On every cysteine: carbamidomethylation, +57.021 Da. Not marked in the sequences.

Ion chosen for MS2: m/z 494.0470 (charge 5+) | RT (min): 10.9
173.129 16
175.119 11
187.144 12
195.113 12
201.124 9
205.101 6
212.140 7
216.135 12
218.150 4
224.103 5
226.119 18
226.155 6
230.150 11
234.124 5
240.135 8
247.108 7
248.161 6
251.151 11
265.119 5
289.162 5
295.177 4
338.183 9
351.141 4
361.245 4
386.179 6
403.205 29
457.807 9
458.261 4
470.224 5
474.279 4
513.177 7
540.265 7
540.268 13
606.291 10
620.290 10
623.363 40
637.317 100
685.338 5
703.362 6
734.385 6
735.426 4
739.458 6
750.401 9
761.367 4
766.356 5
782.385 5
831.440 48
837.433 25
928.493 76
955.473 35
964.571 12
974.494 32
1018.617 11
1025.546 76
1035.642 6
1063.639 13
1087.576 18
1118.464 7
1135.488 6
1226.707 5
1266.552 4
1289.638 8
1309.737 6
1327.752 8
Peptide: LSKEETKETMSDIHSIPHNNR
Estimated probability: 0.99
PTMs: none
Elemental formula: C102H168N32O37S
Calculated mass: 2465.1969 Da
Error: +0.7 ppm
Intensity explained: 38%
Cleavages seen: 13 of 20
Precursor neutral mass: 2465.199 Da
Fragment matches: a2 173.129, y1 175.119, b2 201.124, y2 289.162, int(IHS) 338.183, y3-NH3 386.179, y3 403.205, b4 458.261, y4 540.265, y5-NH3 620.290, y5 637.317, y6 750.401, y13^2 761.367, y7 837.433, b17-NH3^2 955.473, y8 974.494, y9 1087.576, y11 1289.638

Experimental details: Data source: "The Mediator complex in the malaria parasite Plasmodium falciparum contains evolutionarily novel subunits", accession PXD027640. The sample was prepared from Plasmodium falciparum 3D7. Sample details: strain: 3D7; genotype: PfMed31 HA-tagged; treatment: bait: PfMed31-HA. Digestion: trypsin. Acquisition was done on Q Exactive.